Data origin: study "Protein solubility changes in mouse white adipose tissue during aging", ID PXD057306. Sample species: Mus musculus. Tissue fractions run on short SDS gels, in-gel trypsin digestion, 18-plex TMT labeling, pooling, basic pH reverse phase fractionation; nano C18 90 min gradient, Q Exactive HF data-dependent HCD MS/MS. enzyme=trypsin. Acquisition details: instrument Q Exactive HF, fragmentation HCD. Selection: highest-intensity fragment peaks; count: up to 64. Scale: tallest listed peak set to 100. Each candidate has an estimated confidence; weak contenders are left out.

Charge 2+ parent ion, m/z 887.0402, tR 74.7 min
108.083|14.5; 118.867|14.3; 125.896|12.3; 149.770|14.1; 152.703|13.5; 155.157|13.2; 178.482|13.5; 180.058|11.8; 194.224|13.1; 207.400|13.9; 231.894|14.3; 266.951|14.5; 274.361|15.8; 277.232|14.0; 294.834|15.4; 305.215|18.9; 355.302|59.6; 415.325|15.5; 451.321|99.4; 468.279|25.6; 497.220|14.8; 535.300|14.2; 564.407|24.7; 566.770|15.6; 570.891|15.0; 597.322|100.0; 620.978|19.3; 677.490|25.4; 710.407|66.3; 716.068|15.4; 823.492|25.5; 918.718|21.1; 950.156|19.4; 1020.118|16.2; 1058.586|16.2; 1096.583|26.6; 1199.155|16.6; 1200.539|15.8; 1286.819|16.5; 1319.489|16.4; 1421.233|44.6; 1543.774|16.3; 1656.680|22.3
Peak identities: 451.321 y(1), 564.407 y(2), 677.490 y(3), 468.279 b(1), 597.322 b(2), 710.407 b(3), 823.492 b(4), 1096.583 b(7), 305.215 intact tag
Likeliest peptide: (tmtpro)-YEIIASDLLK(tmtpro)
Conf.: 0.99
Could also be: none
Share of listed intensity explained: 41%
Measured neutral mass: 1772.066 Da
Order taken from the database: A5-D7